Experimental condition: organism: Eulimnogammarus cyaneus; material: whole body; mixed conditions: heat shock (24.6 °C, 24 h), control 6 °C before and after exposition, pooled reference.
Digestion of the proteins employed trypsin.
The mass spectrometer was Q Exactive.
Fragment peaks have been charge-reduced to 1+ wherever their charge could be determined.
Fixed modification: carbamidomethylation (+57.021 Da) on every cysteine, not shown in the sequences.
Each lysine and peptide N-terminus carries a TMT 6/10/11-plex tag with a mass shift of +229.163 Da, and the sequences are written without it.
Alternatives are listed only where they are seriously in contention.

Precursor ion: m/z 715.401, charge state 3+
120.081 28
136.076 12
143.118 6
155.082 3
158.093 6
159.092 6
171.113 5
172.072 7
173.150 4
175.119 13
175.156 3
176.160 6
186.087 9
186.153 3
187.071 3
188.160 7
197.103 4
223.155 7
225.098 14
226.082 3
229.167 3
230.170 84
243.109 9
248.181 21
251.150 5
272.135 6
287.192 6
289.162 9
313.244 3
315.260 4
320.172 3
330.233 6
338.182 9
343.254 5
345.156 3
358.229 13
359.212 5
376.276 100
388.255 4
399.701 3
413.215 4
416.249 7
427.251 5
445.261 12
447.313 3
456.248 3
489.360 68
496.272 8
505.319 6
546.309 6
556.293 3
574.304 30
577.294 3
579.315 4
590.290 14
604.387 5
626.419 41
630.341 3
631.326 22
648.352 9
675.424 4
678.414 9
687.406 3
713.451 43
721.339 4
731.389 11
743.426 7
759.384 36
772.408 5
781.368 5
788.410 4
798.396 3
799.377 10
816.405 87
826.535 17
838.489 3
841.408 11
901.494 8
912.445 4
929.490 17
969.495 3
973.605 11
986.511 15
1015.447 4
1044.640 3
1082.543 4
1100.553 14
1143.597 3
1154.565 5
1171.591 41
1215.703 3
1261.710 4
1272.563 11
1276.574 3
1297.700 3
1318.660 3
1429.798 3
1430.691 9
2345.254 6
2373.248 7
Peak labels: {"376.276": "y1 +K", "489.360": "y2 +I", "626.419": "y3 +H", "713.451": "y4 +S", "826.535": "y5 +L", "973.605": "y6 +F", "1044.640": "y7 +A", "1215.703": "y9 +GN", "287.192": "b1 +G", "358.229": "b2 +A", "445.261": "b3 +S", "574.304": "b4 +E", "631.326": "b5 +G", "759.384": "b6 +Q", "816.405": "b7 +G", "929.490": "b8 +L", "986.511": "b9 +G", "1100.553": "b10 +N", "1171.591": "b11 +A", "1318.660": "b12 +F", "427.251": "b3-H2O", "556.293": "b4-H2O", "798.396": "b7-H2O", "799.377": "b7-NH3", "1082.543": "b10-H2O", "1154.565": "b11-NH3", "330.233": "a2", "546.309": "a4", "731.389": "a6", "788.410": "a7", "901.494": "a8", "1143.597": "a11", "143.118": "GL-CO internal", "158.093": "GQ-CO internal", "171.113": "GL internal", "172.072": "GN internal", "186.087": "GQ internal", "187.071": "EG internal", "197.103": "SH-CO internal", "223.155": "HI-CO internal", "225.098": "SH internal", "243.109": "GQG internal", "251.150": "HI internal", "320.172": "LSH-H2O internal", "338.182": "LSH internal", "120.081": "imm. F", "230.170": "intact tag"}
Shortlist:
#1 GASEGQGLGNAFLSHIK (99%)
Molecular formula: C89[13C]8H156N24[15N]2O28 | Explained intensity: 74% | Bonds covered: 16 of 16 | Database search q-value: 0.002